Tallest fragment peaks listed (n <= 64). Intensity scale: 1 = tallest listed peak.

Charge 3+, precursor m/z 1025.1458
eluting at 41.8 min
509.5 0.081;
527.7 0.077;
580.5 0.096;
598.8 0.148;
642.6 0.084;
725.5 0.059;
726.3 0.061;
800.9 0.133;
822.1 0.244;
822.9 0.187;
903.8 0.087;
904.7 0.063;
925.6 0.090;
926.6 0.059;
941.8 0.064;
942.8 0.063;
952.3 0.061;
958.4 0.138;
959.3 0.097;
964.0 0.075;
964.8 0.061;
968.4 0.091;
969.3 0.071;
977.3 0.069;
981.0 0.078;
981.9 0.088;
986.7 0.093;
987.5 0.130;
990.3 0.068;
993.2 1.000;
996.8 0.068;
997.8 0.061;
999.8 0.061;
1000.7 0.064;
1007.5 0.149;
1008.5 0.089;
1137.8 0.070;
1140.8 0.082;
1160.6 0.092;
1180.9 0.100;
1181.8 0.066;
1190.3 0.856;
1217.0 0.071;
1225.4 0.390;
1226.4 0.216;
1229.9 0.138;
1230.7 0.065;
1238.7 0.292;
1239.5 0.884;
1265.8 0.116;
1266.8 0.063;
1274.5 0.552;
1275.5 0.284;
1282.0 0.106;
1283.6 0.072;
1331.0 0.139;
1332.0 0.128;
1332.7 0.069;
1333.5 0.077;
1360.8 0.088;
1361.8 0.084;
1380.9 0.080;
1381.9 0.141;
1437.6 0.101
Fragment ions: {"1283.6": "y12", "642.6": "y12++", "1140.8": "y21++", "1190.3": "y22++ +V", "1238.7": "y23++ +P", "1274.5": "y24++ +A", "1331.0": "y25++ +L", "1137.8": "b22++", "725.5": "y14-H3PO4++", "981.0": "y18-H2O++", "1225.4": "y24-H3PO4++", "1282.0": "y25-H3PO4++"}
Possible peptides:
* SPQTLAPVGEDAMKTPS[Phospho]PAAEDAREPEAK - 0.50
* SPQTLAPVGEDAMKT[Phospho]PSPAAEDAREPEAK - 0.10
Observed mass: 3072.416 Da

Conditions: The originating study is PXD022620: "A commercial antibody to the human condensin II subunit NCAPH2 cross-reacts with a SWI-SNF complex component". Source organism: Homo sapiens. Recorded for this sample: extract: on-bead tryptic digest of immunoprecipitate; method: Orbitrap Fusion Lumos, 50 cm C18 column. Protein digestion was performed with trypsin. Fragmentation technique: CID. Fragments were measured at unit resolution, so match them within 0.5 m/z.